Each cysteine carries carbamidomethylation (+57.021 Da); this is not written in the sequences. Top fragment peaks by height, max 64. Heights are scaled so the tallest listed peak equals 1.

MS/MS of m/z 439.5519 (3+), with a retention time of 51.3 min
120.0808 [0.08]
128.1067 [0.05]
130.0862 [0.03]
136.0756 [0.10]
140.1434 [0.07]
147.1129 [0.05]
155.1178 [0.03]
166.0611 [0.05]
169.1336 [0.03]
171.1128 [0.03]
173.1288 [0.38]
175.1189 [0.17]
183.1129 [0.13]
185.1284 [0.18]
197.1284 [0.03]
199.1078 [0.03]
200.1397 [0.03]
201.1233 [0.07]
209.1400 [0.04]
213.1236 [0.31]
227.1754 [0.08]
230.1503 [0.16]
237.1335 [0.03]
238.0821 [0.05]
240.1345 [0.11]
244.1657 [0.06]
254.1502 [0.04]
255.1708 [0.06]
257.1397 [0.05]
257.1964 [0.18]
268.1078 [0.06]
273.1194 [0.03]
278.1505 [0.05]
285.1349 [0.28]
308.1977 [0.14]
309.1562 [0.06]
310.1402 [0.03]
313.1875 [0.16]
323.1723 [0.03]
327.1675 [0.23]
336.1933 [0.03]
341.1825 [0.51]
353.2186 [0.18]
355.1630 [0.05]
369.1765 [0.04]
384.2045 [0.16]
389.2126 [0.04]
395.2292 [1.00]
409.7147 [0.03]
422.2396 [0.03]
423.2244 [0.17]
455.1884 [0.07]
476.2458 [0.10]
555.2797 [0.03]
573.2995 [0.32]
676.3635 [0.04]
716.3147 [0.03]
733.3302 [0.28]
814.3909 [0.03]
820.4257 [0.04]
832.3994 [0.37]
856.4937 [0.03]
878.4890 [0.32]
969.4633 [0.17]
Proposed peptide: TVFHVCPSVDR (99%)
Mods: only the fixed ones | Molecular formula: C57H89N17O17S | Monoisotopic mass: 1315.6343 Da | Mass error: -0.3 ppm | Cleavages seen: 8 of 10 | Order taken from the database: T1-V2, V9-D10
Fragment assignments:
* 120.08 = F immonium
* 173.13 = a2+
* 175.12 = y1+
* 183.11 = b2-H2O+
* 201.12 = b2+
* 273.12 = y2-NH3+
* 278.15 = y5-H2O++
* 384.20 = int VFH
* 389.21 = y3+
* 476.25 = y4+
* 573.30 = y5+
* 733.33 = y6+
* 814.39 = y7-H2O+
* 832.40 = y7+
* 969.46 = y8+

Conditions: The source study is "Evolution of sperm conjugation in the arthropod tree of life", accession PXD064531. The study traces how sperm conjugation evolved across arthropods and uses comparative proteomics of spermatostyles (sperm conjugate structures) from true bugs to test for molecular convergence with beetles. Spermatostyles pooled from several males were prepared in two replicate samples per species, each split into four gel slices. The sample: organism: Cuerna striata; material: spermatostyles (pooled from several males); extract: SDS-PAGE gel slice, in-gel tryptic digest; fraction: gel slice 3. Protein digestion was performed with trypsin. MS used: Orbitrap Fusion Lumos.